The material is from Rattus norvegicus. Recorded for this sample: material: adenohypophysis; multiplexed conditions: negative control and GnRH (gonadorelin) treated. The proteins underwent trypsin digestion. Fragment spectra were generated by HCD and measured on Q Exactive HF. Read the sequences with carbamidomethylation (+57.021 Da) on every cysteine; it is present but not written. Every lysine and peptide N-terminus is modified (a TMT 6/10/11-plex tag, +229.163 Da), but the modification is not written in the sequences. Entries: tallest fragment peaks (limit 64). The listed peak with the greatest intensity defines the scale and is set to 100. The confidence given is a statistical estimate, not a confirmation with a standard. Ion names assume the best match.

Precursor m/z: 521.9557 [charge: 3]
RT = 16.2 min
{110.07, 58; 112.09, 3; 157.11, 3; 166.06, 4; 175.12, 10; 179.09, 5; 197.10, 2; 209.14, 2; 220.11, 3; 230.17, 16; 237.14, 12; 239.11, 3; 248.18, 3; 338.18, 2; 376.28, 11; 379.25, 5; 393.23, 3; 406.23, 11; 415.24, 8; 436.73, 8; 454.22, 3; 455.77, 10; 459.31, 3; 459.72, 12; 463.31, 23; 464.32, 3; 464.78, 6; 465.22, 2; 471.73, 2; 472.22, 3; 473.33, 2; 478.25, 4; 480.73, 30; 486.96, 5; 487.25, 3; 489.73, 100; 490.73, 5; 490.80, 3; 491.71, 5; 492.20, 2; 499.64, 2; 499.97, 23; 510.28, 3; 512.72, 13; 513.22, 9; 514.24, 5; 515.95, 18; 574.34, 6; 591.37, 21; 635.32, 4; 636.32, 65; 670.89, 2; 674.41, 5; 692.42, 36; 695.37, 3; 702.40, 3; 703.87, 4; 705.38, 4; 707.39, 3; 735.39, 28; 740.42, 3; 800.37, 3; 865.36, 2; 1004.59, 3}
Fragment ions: y1 +K = 376.28; y2 +S = 463.31; y3 +Q = 591.37; y4 +T = 692.42; y5^2 +H = 415.24; y6^2 +V = 464.78; b1 +Y = 393.23; b4 +GAD = 636.32; b5 +V = 735.39; b6^2 +H = 436.73; b7^2 +T = 487.25; y3-NH3 = 574.34; y4-H2O = 674.41; y5-H2O^2 = 406.23; y6-H2O^2 = 455.77; b7-H2O^2 = 478.25; a5 = 707.39; precursor-H2O^3 = 515.95; VH-CO internal = 209.14; VH internal = 237.14; HT internal = 239.11; VHT internal = 338.18; imm(H) = 110.07; tag ion = 230.17
Ranking:
#1 YGADVHTQSK	99%
Modified residues: only the fixed ones; Molecular formula: C63[13C]8H112N16[15N]2O21; Precursor mass error: -0.4 ppm; Intensity explained: 54%; Source protein: RCG27144 (Gabpb1, A6HPY8); Protein's organism: Rattus norvegicus; Precursor neutral mass: 1562.845 Da; Order not fixed by the main ion series: G2-D4